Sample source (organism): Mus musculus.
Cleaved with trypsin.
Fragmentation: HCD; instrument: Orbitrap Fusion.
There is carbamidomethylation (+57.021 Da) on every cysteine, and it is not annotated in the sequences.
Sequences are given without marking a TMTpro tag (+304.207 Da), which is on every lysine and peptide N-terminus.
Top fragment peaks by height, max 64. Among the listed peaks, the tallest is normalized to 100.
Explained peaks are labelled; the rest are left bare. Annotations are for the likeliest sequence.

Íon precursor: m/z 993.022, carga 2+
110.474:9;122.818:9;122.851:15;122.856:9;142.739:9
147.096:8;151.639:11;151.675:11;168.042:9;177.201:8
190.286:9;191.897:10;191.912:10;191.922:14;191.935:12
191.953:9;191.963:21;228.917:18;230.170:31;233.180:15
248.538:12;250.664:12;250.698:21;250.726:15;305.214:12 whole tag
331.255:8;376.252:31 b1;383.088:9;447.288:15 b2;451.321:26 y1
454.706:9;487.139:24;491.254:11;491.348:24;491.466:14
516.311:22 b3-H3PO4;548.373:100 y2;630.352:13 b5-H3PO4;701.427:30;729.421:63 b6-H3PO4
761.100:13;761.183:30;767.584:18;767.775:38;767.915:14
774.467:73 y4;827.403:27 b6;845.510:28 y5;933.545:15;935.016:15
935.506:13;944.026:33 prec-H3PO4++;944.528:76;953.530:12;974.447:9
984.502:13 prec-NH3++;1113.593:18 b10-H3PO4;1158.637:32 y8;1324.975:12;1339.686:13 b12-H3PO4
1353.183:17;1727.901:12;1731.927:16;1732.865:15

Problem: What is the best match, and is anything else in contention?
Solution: AAS(+79.97)GGVPESAPEPK
Certainty: 99%

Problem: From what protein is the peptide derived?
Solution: Potassium/sodium hyperpolarization-activated cyclic nucleotide-gated channel 3 (Hcn3, O88705), residues 31 to 44.

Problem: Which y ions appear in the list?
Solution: y1, y2, y4, y5 and y8.

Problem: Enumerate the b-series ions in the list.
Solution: b1, b2 and b6.